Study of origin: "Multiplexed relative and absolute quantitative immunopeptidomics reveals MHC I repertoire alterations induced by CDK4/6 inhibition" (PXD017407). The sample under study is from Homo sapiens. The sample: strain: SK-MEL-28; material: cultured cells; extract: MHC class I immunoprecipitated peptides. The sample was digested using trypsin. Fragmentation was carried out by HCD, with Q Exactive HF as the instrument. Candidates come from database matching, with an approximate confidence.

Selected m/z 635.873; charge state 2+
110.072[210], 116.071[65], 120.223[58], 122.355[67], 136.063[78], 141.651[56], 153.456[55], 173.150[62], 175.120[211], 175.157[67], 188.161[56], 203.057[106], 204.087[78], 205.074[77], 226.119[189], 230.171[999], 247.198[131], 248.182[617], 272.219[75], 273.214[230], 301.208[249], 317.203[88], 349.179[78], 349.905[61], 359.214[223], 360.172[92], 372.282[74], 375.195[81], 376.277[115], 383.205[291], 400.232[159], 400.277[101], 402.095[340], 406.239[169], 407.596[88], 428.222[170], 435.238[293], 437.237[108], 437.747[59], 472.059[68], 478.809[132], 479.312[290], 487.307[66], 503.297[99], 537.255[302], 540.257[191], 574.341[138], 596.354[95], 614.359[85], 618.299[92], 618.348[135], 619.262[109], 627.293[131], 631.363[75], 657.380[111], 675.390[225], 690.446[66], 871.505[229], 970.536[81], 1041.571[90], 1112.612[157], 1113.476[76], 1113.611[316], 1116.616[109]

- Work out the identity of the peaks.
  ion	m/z
y1 +R	175.120
y3 +PQ	400.232
y5 +PV	596.354
y9	970.536
b1 +[+229.1629]-A	301.208
b2 +V	400.277
b3 +S	487.307
b4 +S	574.341
b5 +T	675.390
b7 +PV	871.505
y3-NH3	383.205
b5-H2O	657.380
a1	273.214
a2	372.282
cleaved tag	230.171

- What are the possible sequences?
  [+229.1629]-AVSSTPVPQR
Match confidence: 99%

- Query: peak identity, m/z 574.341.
  m/z 574.341: b4, the first 4 residues (AVSS), charge 1+.

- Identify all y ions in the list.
  y1, y3, y5 and y9.

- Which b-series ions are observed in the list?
  b1, b2, b3, b4, b5 and b7.